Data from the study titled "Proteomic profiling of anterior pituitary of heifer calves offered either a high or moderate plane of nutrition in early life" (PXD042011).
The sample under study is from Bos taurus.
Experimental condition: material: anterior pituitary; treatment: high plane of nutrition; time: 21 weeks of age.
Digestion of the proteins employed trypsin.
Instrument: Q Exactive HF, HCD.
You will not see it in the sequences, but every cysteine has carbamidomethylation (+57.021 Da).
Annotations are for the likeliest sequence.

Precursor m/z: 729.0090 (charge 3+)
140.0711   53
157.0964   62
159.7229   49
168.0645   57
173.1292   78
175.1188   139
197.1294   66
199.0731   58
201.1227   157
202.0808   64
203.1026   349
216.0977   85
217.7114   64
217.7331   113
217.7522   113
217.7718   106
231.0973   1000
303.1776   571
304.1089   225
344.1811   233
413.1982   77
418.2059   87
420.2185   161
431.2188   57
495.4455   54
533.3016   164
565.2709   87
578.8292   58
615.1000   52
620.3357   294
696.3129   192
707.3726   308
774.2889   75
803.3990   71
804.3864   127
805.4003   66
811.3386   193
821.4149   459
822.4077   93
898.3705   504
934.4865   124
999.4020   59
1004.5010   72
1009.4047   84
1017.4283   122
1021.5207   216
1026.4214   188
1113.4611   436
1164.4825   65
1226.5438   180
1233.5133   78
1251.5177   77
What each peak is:
- y8, 821.4149
- y7, 707.3726
- y6, 620.3357
- y10, 1021.5207
- y5, 533.3016
- y4, 420.2185
- y1, 175.1188
- y8-NH3, 804.3864
- y9, 934.4865
- b10, 1017.4283
- b12-H2O, 1233.5133
- b12, 1251.5177
- y10-NH3, 1004.5010
- y8-H2O, 803.3990
- b11, 1164.4825
- b2, 157.0964
- b10-H2O, 999.4020
Proposed sequence: GVSGDRDENSFSLNSSISSAR
ID confidence: firm, 99%
Alternatives: none found
Modified residues: none
Elemental formula: C87H141N29O37
Theoretical neutral mass: 2184.0043 Da
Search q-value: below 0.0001
Order taken from the database: G1-V2, S3-S10, S18-A20
Likely co-fragmented peptide: TELSQSDMFDQR (2+, m/z 728.82): b2 231.0973, y2 303.1776, b3 344.1811, y3 418.2059, y4 565.2709, y5 696.3129, y6 811.3386, y7 898.3705, y8 1026.4214, y9 1113.4611, y10 1226.5438